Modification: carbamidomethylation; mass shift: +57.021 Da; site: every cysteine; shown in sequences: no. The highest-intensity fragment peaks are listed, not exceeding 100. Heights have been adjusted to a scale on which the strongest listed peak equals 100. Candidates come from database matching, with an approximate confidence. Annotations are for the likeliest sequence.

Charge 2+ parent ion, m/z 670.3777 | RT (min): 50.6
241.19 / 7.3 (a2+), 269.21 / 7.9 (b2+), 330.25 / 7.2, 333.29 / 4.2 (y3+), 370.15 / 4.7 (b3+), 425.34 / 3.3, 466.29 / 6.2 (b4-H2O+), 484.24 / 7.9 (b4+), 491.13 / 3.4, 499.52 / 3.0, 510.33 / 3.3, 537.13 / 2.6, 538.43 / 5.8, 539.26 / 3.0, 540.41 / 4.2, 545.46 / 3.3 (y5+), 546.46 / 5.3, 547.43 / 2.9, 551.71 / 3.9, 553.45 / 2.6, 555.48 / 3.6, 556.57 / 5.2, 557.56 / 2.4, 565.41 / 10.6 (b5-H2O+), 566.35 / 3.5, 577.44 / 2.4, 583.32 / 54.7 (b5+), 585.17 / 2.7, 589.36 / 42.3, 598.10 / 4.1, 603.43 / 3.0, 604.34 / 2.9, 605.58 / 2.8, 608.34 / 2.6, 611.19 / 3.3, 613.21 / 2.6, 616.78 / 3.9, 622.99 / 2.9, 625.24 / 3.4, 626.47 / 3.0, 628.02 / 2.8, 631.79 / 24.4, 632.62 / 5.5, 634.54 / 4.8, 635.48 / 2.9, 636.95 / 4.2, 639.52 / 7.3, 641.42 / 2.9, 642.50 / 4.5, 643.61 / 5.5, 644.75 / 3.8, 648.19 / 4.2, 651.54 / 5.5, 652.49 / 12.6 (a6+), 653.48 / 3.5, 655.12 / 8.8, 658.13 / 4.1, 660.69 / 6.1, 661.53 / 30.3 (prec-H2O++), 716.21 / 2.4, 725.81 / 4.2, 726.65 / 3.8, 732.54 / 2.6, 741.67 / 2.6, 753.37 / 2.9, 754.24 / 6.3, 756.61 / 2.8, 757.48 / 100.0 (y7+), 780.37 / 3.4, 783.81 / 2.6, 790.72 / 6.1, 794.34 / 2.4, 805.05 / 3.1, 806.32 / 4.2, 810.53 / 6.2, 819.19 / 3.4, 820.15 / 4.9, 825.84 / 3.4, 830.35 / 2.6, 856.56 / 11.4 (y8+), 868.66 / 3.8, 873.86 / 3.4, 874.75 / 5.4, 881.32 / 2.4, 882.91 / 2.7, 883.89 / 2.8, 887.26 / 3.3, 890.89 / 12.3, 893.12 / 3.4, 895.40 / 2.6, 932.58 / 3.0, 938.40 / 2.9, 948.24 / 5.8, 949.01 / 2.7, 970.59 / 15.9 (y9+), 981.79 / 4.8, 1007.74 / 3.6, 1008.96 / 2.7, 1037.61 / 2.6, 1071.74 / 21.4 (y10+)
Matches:
1. (+26.02)-ELTNVPDIVSVK, 0.85
Modified residues: an acetaldehyde adduct on the N-terminus
Calculated mass: 1338.7395 Da
Precursor error: +1.0 ppm
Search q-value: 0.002
Organism: Bacillus subtilis
Neutral mass: 1338.741 Da
Stretches of unproven order: E1-L2, P6-D7, I8-V9, S10-K12

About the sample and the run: Sample source (organism): Bacillus subtilis subsp. subtilis str. 168. Experimental condition: strain: 168 trp+; material: cells (intracellular proteins); extract: Lys-C digest; method: LTQ Orbitrap Elite, CID. Fragmentation = CID. Low-resolution MS/MS; allow 0.5 m/z on fragment masses.